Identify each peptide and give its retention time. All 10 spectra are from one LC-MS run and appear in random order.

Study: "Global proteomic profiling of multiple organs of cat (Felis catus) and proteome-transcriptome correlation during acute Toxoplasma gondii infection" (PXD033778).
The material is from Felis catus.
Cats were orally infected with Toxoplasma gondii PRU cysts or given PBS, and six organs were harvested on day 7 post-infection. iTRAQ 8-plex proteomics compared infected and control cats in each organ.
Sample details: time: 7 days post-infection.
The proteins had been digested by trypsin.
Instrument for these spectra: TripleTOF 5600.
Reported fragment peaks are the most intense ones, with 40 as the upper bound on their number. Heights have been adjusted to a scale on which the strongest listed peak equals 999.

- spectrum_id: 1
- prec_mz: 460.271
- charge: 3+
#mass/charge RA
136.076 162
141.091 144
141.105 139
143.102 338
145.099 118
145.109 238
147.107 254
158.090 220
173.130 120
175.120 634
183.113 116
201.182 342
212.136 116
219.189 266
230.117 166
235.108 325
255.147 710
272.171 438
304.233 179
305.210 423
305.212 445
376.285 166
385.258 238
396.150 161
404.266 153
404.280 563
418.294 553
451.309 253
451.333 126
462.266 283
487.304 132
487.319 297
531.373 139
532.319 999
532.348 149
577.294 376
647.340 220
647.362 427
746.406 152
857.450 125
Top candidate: (+304.21)-VTQVDFLPR
Reliability: 0.99
Assignments:
175.120 → y1+
272.171 → y2+
385.258 → y3+
532.319 → y4+
647.362 → y5+
746.406 → y6+
404.280 → b1+
158.090 → y1-NH3+
255.147 → y2-NH3+
857.450 → y7-NH3+
487.319 → b2-H2O+
376.285 → a1+
305.212 → tag ion
Eluted at 32.8 min

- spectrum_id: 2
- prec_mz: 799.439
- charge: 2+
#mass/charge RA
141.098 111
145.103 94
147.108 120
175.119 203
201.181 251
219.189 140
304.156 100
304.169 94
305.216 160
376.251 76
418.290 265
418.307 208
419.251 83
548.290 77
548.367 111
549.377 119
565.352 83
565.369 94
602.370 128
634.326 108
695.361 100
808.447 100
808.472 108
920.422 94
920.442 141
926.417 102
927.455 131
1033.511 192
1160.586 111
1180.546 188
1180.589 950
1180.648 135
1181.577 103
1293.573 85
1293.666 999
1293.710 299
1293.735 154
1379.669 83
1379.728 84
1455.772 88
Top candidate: (+304.21)-IFLSGITEEER
Reliability: 0.99
Assignments:
175.119 → y1+
304.156 → y2+
920.422 → y8+
1033.511 → y9+
1180.589 → y10+
418.290 → b1+
565.369 → b2+
Eluted at 37.6 min

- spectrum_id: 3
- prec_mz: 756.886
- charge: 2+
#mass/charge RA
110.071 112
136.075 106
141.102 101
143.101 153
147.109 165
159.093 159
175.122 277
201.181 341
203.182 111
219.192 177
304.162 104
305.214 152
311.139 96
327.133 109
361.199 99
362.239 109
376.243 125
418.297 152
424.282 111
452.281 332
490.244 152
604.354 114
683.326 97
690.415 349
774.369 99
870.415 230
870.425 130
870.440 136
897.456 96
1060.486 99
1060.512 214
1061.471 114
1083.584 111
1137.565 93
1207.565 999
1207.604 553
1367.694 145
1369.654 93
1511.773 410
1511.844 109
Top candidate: (+304.21)-FAEELEWER
Reliability: 0.98
Assignments:
175.122 → y1+
304.162 → y2+
490.244 → y3+
1061.471 → y8+
452.281 → b1+
424.282 → a1+
159.093 → immonium W
305.214 → tag ion
Eluted at 37.4 min

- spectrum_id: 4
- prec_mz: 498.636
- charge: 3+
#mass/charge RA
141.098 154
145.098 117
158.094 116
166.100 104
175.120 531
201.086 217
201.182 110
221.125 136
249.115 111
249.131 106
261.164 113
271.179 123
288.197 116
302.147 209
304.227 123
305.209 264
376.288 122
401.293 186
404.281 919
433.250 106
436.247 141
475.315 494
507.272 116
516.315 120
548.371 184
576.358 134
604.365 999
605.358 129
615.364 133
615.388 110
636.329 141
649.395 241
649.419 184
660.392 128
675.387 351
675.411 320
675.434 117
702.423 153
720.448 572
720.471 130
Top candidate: (+304.21)-VAEAVATFLIR
Reliability: 0.99
Assignments:
175.120 → y1+
401.293 → y3+
649.395 → y5+
720.448 → y6+
404.281 → b1+
475.315 → b2+
604.365 → b3+
675.387 → b4+
158.094 → y1-NH3+
271.179 → y2-NH3+
702.423 → y6-H2O+
376.288 → a1+
576.358 → a3+
201.086 → internal AE
Eluted at 55.1 min

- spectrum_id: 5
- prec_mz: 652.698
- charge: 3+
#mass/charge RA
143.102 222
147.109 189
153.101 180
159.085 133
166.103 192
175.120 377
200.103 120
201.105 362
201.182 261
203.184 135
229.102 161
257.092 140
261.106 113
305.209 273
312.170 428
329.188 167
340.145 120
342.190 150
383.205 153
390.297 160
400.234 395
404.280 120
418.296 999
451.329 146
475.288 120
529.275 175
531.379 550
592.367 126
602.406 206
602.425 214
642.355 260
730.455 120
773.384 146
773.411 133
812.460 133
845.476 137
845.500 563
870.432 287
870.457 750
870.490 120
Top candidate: (+304.21)-LIAQDLQPMLEAPGR
Reliability: 0.99
Assignments:
175.120 → y1+
329.188 → y3+
400.234 → y4+
529.275 → y5+
642.355 → y6+
773.384 → y7+
870.457 → y8+
418.296 → b1+
531.379 → b2+
602.425 → b3+
845.500 → b5+
312.170 → y3-NH3+
383.205 → y4-NH3+
390.297 → a1+
200.103 → internal AQ
201.105 → internal PM-CO
229.102 → internal PM
Eluted at 43.1 min

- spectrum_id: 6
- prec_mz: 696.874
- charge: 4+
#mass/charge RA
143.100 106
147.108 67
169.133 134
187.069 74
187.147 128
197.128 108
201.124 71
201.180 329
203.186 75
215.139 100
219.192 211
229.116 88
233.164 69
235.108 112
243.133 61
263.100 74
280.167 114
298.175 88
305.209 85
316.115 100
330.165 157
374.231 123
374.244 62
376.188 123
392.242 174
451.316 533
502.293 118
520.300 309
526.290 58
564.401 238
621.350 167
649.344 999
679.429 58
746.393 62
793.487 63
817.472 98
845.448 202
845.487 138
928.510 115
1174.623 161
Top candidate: (+304.21)-SQEPVTLDFLDAELENDIK(+304.21)
Reliability: 0.99
Assignments:
451.316 → y1+
564.401 → y2+
679.429 → y3+
392.242 → b1+
520.300 → b2+
649.344 → b3+
746.393 → b4+
1174.623 → b8+
502.293 → b2-H2O+
928.510 → b6-H2O+
621.350 → a3+
169.133 → internal PV-CO
187.069 → internal DA
197.128 → internal PV
201.124 → internal VT
215.139 → internal TL
229.116 → internal LD
235.108 → internal DF-CO
243.133 → internal EL
263.100 → internal DF
280.167 → internal PVT-H2O
298.175 → internal PVT
316.115 → internal DAE
330.165 → internal TLD
376.188 → internal LDF
Eluted at 50.8 min

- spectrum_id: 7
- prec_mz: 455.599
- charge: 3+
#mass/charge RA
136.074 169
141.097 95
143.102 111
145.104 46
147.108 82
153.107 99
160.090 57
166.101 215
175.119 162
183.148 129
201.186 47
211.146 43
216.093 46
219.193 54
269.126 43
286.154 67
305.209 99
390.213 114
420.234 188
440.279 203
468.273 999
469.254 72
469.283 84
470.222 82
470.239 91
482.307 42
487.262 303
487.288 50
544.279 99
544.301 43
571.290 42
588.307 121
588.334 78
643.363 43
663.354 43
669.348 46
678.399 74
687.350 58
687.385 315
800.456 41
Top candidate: (+304.21)-YPIVTPSQR
Reliability: 0.99
Assignments:
175.119 → y1+
390.213 → y3+
487.262 → y4+
588.307 → y5+
687.385 → y6+
800.456 → y7+
468.273 → b1+
286.154 → y2-NH3+
469.254 → y4-H2O+
470.239 → y4-NH3+
571.290 → y5-NH3+
440.279 → a1+
136.074 → immonium Y
Eluted at 21.8 min

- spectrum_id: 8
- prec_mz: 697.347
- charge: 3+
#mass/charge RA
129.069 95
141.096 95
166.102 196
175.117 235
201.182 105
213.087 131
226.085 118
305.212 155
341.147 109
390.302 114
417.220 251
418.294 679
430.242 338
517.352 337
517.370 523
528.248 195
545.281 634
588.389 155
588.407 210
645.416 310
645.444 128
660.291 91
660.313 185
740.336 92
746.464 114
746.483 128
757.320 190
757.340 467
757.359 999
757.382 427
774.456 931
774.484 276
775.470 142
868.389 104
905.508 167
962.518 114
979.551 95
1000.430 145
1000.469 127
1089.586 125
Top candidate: (+304.21)-LVAGEMGQNEPDQGGQR
Reliability: 0.99
Assignments:
175.117 → y1+
417.220 → y4+
545.281 → y5+
660.313 → y6+
757.359 → y7+
1000.430 → y9+
418.294 → b1+
517.370 → b2+
588.407 → b3+
645.416 → b4+
774.456 → b5+
905.508 → b6+
962.518 → b7+
528.248 → y5-NH3+
740.336 → y7-NH3+
868.389 → y8-H2O+
390.302 → a1+
213.087 → internal PD
341.147 → internal NEP
305.212 → tag ion
Eluted at 22.1 min

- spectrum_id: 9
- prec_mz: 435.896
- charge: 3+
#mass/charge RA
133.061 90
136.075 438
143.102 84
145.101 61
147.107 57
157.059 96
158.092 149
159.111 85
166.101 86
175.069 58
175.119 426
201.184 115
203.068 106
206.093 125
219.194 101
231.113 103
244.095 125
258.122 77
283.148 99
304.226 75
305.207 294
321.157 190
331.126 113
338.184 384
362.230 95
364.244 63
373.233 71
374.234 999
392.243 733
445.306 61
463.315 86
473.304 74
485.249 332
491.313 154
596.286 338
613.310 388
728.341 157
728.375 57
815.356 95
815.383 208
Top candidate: (+304.21)-SVSDQFYR
Reliability: 0.99
Assignments:
175.119 → y1+
338.184 → y2+
485.249 → y3+
613.310 → y4+
728.341 → y5+
815.356 → y6+
392.243 → b1+
491.313 → b2+
158.092 → y1-NH3+
321.157 → y2-NH3+
596.286 → y4-NH3+
473.304 → b2-H2O+
364.244 → a1+
463.315 → a2+
203.068 → internal SD
244.095 → internal DQ
331.126 → internal SDQ
136.075 → immonium Y
Eluted at 21.1 min

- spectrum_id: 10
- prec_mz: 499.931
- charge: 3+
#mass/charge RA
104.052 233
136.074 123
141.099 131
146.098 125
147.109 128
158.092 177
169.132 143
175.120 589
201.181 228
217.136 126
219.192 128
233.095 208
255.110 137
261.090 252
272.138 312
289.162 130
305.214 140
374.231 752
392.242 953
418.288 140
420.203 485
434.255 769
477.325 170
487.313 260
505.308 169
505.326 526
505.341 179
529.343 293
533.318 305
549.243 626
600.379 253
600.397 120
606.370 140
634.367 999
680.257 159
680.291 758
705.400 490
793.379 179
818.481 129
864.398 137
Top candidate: (+304.21)-SIEALMEMNR
Reliability: 0.99
Assignments:
175.120 → y1+
289.162 → y2+
420.203 → y3+
549.243 → y4+
680.291 → y5+
793.379 → y6+
864.398 → y7+
392.242 → b1+
505.326 → b2+
634.367 → b3+
705.400 → b4+
818.481 → b5+
158.092 → y1-NH3+
272.138 → y2-NH3+
487.313 → b2-H2O+
477.325 → a2+
606.370 → a3+
233.095 → internal ME-CO
261.090 → internal ME
104.052 → immonium M
Eluted at 38.4 min